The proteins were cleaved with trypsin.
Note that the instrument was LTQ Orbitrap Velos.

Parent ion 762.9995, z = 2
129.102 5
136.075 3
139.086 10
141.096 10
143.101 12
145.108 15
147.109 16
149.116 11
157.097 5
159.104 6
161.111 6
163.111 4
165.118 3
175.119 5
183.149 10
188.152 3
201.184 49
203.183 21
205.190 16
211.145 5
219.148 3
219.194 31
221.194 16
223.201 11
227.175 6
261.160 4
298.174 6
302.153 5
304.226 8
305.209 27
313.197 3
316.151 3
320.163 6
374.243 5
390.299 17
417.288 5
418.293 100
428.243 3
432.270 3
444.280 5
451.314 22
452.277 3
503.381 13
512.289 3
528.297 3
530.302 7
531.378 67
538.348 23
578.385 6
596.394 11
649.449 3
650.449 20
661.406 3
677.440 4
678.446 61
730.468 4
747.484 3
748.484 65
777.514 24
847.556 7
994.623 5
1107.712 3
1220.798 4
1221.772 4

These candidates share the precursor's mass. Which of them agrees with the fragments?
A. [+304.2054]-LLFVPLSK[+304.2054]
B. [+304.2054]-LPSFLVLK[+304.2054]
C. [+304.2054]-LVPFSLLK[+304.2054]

Pick A, [+304.2054]-LLFVPLSK[+304.2054].

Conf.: 99%
Ion assignments: 183.149 (PL-CO internal), 211.145 (PL internal), 261.160 (LF internal), 298.174 (PLS internal), 305.209 (tag ion), 390.299 (a1), 418.293 (b1), 451.314 (y1), 503.381 (a2), 531.378 (b2), 538.348 (y2), 650.449 (a3), 678.446 (b3), 730.468 (y4-H2O), 748.484 (y4), 777.514 (b4), 847.556 (y5), 994.623 (y6), 1107.712 (y7)